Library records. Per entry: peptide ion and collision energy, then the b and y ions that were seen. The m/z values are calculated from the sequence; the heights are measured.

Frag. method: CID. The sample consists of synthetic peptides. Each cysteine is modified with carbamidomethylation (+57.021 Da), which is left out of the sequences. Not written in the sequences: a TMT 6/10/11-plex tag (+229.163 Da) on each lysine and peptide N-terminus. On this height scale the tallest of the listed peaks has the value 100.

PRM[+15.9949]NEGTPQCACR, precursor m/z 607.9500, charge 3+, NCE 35
175.119 <4> [y1+];
242.166 <6> [b2++];
335.150 <4> [y2+];
372.705 <8> [b4++];
396.168 <90> [y6++];
406.187 <17> [y3+];
437.226 <31> [b5++];
446.692 <6> [y7++];
465.737 <27> [b6++];
475.203 <10> [y8++];
483.324 <12> [b2+];
516.261 <71> [b7++];
539.724 <6> [y9++];
564.787 <17> [b8++];
566.217 <38> [y4+];
596.745 <27> [y10++];
628.816 <15> [b9++];
670.263 <2> [y11++];
694.276 <15> [y5+];
708.832 <17> [b10++];
744.402 <17> [b4+];
791.329 <100> [y6+];
824.366 <25> [b12++];
892.376 <6> [y7+];
930.466 <2> [b6+];
949.398 <35> [y8+];
1031.514 <21> [b7+];
1078.440 <4> [y9+];
1192.483 <2> [y10+]

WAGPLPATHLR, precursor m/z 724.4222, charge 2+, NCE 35
288.203 <2> [y2+];
416.250 <52> [b1+];
425.262 <3> [y3+];
487.287 <50> [b2+];
516.801 <3> [y10++];
526.310 <5> [y4+];
544.308 <42> [b3+];
580.824 <19> [b9++];
597.347 <3> [y5+];
637.366 <10> [b10++];
641.361 <4> [b4+];
694.399 <59> [y6+];
754.445 <42> [b5+];
807.484 <4> [y7+];
851.498 <13> [b6+];
904.536 <47> [y8+];
922.535 <9> [b7+];
961.558 <97> [y9+];
1023.582 <13> [b8+];
1032.595 <100> [y10+];
1160.641 <11> [b9+];
1273.725 <18> [b10+]

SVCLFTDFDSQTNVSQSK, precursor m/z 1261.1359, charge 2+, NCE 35
376.276 <4> [y1+];
416.271 <7> [b2+];
463.308 <12> [y2+];
576.301 <20> [b3+];
591.366 <7> [y3+];
661.841 <10> [y10++];
678.398 <31> [y4+];
689.385 <22> [b4+];
735.375 <1> [y11++];
777.467 <8> [y5+];
792.889 <1> [y12++];
836.454 <30> [b5+];
891.510 <13> [y6+];
937.501 <13> [b6+];
992.557 <22> [y7+];
1052.528 <89> [b7+];
1053.504 <27> [y16++];
1120.616 <10> [y8+];
1199.597 <16> [b8+];
1207.648 <100> [y9+];
1314.624 <75> [b9+];
1322.675 <16> [y10+];
1401.656 <8> [b10+];
1469.743 <61> [y11+];
1529.714 <12> [b11+];
1584.770 <13> [y12+];
1630.762 <5> [b12+];
1685.818 <16> [y13+];
1744.805 <7> [b13+];
1832.886 <11> [y14+];
1843.873 <13> [b14+];
1930.905 <3> [b15+];
1945.970 <4> [y15+]

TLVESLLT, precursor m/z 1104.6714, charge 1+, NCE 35
331.218 <1> [b1+];
444.302 <5> [b2+];
543.370 <10> [b3+];
672.413 <18> [b4+];
759.445 <22> [b5+];
872.529 <58> [b6+];
985.613 <100> [b7+]

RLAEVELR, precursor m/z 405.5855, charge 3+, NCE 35
175.119 <5> [y1+];
193.639 <2> [b1++];
285.700 <2> [b3++];
288.203 <40> [y2+];
350.221 <16> [b4++];
386.271 <2> [b1+];
417.246 <5> [y3+];
464.277 <100> [b6++];
516.314 <8> [y4+];
520.819 <7> [b7++];
645.357 <2> [y5+];
716.394 <1> [y6+];
927.546 <1> [b6+]

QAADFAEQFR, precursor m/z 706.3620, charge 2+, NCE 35
322.187 <2> [y2+];
358.229 <20> [b1+];
429.266 <13> [b2+];
450.246 <22> [y3+];
500.303 <8> [b3+];
579.289 <3> [y4+];
615.330 <100> [b4+];
650.326 <5> [y5+];
762.398 <14> [b5+];
797.394 <94> [y6+];
833.435 <16> [b6+];
912.421 <10> [y7+];
962.478 <30> [b7+];
983.458 <15> [y8+];
1054.495 <30> [y9+];
1090.537 <13> [b8+];
1237.605 <8> [b9+]

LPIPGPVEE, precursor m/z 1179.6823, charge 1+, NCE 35
343.254 <6> [b1+];
440.307 <5> [b2+];
473.224 <5> [y4+];
530.246 <2> [y5+];
553.391 <58> [b3+];
627.298 <100> [y6+];
650.444 <1> [b4+];
707.465 <7> [b5+];
740.383 <2> [y7+];
804.518 <2> [b6+];
837.435 <33> [y8+];
903.586 <9> [b7+];
1032.629 <27> [b8+]

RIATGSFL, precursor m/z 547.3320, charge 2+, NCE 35
279.170 <13> [y2+];
336.224 <3> [b4++];
364.734 <7> [b5++];
386.271 <13> [b1+];
408.250 <45> [b6++];
481.785 <100> [b7++];
499.355 <4> [b2+];
524.271 <6> [y5+];
570.393 <5> [b3+];
595.309 <1> [y6+];
671.440 <3> [b4+];
708.393 <1> [y7+];
728.462 <6> [b5+];
815.494 <23> [b6+];
962.562 <9> [b7+]

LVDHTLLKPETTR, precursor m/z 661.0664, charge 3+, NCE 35
343.254 <6> [b1+];
347.708 <3> [b4++];
377.214 <6> [y3+];
398.232 <4> [b5++];
442.323 <4> [b2+];
454.774 <2> [b6++];
480.787 <3> [y6++];
511.316 <1> [b7++];
537.329 <5> [y7++];
557.350 <56> [b3+];
593.871 <9> [y8++];
603.310 <21> [y5+];
644.395 <9> [y9++];
689.945 <20> [b8++];
694.409 <4> [b4+];
712.925 <100> [y10++];
770.438 <5> [y11++];
795.456 <2> [b5+];
802.992 <7> [b10++];
819.972 <12> [y12++];
853.516 <1> [b11++];
904.040 <16> [b12++];
908.540 <2> [b6+];
960.568 <4> [y6+];
1021.624 <2> [b7+];
1073.652 <4> [y7+];
1186.736 <2> [y8+]

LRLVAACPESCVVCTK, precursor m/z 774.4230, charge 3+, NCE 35
319.181 <4> [y3++];
343.254 <1> [b1+];
356.258 <2> [b4++];
368.715 <3> [y4++];
376.276 <18> [y1+];
391.776 <2> [b5++];
427.295 <3> [b6++];
477.323 <35> [y2+];
498.264 <1> [y6++];
499.355 <2> [b2+];
507.310 <22> [b7++];
541.780 <1> [y7++];
555.836 <4> [b8++];
606.302 <7> [y8++];
612.439 <2> [b3+];
620.358 <40> [b9++];
637.354 <94> [y3+];
654.828 <35> [y9++];
663.874 <29> [b10++];
711.508 <6> [b4+];
734.843 <45> [y10++];
736.422 <98> [y4+];
743.889 <83> [b11++];
782.545 <4> [b5+];
793.423 <91> [b12++];
805.881 <1> [y12++];
835.491 <23> [y5+];
842.957 <100> [b13++];
853.582 <11> [b6+];
922.973 <28> [b14++];
973.497 <11> [b15++];
990.007 <1> [y15++];
995.522 <16> [y6+];
1013.613 <18> [b7+];
1082.554 <36> [y7+];
1211.596 <2> [y8+];
1239.708 <8> [b9+];
1308.649 <11> [y9+];
1326.740 <4> [b10+];
1468.680 <1> [y10+];
1486.771 <2> [b11+];
1585.839 <5> [b12+];
1684.908 <3> [b13+]

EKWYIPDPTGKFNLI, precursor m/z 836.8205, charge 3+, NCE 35
359.213 <3> [b1+];
451.779 <6> [b3++];
533.310 <32> [b4++];
559.842 <6> [y8++];
589.852 <32> [b5++];
638.379 <1> [b6++];
665.882 <8> [y10++];
695.892 <100> [b7++];
716.471 <1> [b2+];
722.424 <4> [y11++];
794.942 <2> [b9++];
803.956 <1> [y12++];
902.550 <1> [b3+];
920.577 <3> [y6+];
1021.624 <2> [y7+];
1065.613 <5> [b4+];
1075.616 <2> [b12++];
1118.677 <40> [y8+];
1178.697 <12> [b5+];
1233.704 <2> [y9+];
1330.757 <16> [y10+];
1390.777 <2> [b7+];
1443.841 <1> [y11+]

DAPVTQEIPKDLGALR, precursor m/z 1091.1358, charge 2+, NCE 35
345.197 <9> [b1+];
359.240 <3> [y3+];
416.262 <11> [y4+];
513.287 <2> [b3+];
529.346 <36> [y5+];
606.387 <1> [y9++];
612.355 <6> [b4+];
644.373 <3> [y6+];
670.909 <3> [y10++];
713.403 <2> [b5+];
769.453 <2> [b10++];
785.462 <4> [y12++];
826.967 <7> [b11++];
834.996 <2> [y13++];
841.462 <7> [b6+];
883.522 <20> [y14++];
912.019 <3> [b13++];
919.041 <100> [y15++];
947.538 <5> [b14++];
970.504 <28> [b7+];
1001.630 <4> [y7+];
1004.080 <5> [b15++];
1083.588 <2> [b8+];
1098.683 <29> [y8+];
1211.767 <14> [y9+];
1340.810 <5> [y10+];
1468.869 <2> [y11+];
1537.899 <3> [b10+];
1569.916 <11> [y12+];
1652.926 <30> [b11+];
1668.985 <1> [y13+];
1766.037 <15> [y14+];
1837.074 <7> [y15+]

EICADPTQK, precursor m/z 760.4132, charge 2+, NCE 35
359.213 <9> [b1+];
376.276 <41> [y1+];
472.297 <5> [b2+];
504.334 <3> [y2+];
524.768 <1> [y7++];
581.310 <1> [y8++];
605.382 <3> [y3+];
632.328 <6> [b3+];
702.435 <100> [y4+];
703.365 <28> [b4+];
817.462 <7> [y5+];
818.392 <82> [b5+];
888.499 <3> [y6+];
915.444 <3> [b6+];
1016.492 <2> [b7+];
1048.529 <6> [y7+];
1144.551 <28> [b8+];
1161.614 <8> [y8+]